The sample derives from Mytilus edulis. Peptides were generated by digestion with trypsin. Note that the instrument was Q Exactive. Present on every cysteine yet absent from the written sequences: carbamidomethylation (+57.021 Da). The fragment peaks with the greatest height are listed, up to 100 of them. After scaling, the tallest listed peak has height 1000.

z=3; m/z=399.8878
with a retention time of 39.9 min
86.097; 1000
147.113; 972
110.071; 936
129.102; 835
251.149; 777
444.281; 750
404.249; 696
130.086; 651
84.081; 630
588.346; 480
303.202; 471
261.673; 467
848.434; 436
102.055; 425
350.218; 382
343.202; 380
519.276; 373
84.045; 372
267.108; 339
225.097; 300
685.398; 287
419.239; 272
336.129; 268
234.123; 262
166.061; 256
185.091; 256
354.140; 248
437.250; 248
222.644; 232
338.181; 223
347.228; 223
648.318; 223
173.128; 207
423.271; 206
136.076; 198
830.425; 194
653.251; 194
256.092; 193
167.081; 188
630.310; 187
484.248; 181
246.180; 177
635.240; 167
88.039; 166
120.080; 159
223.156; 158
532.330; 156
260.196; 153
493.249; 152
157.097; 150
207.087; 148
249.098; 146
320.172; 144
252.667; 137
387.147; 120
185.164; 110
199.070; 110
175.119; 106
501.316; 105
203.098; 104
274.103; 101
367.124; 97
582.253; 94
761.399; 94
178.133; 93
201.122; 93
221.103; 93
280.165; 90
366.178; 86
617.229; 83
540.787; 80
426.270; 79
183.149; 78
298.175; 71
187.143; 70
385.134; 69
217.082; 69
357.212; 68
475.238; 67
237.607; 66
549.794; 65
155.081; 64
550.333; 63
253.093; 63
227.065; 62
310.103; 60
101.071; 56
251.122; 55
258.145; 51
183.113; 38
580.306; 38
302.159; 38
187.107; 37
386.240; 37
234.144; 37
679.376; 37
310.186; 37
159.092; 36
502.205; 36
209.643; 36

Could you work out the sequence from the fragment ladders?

Precursor (3+) at m/z 399.8878: neutral mass 1196.642 Da.

Here is the y series, read from the C-terminus and starting from water plus a proton (19.018):
y1 147.113: +128.095 = K
y2 246.180: +99.067 = V
y3 303.202: +57.022 = G
y4 404.249: +101.047 = T
y5 519.276: +115.027 = D
y6 648.318: +129.042 = E
y7 761.399: +113.081 = L/I
y8 848.434: +87.035 = S
Step from the last y ion to MH+: 349.21 = a gap, left open

Starting from a proton (1.007), the b series reads from the N-terminus:
b 350.218: +349.211 = a gap, left open
b 437.250: +87.032 = S
b 550.333: +113.083 = L/I
b 679.376: +129.043 = E

Combined: {349.211}SLEDTGVK. These steps give only the mass of each gap. L is written for L/I.

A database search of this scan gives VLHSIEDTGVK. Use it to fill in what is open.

349.211: VLH, 349.211 by calculation
Peptide mass: 1196.640 Da (calculated).

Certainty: 0.99
Interpreted peaks:
147.113 → y1 +K
246.180 → y2 +V
303.202 → y3 +G
404.249 → y4 +T
519.276 → y5 +D
648.318 → y6 +E
761.399 → y7 +I
848.434 → y8 +S
493.249 → y9(2+) +H
549.794 → y10(2+) +L
350.218 → b3 +VLH
437.250 → b4 +S
550.333 → b5 +I
679.376 → b6 +E
129.102 → y1-H2O
130.086 → y1-NH3
386.240 → y4-H2O
630.310 → y6-H2O
830.425 → y8-H2O
484.248 → y9-H2O(2+)
540.787 → y10-H2O(2+)
419.239 → b4-H2O
185.164 → a2
256.092 → DTG-H2O internal
258.145 → TGV internal
274.103 → DTG internal
320.172 → LHS-H2O internal
338.181 → LHS internal
84.045 → Imm-E-H2O
84.081 → Imm-K-NH3
86.097 → Imm-L/I
88.039 → Imm-D
102.055 → Imm-E
110.071 → Imm-H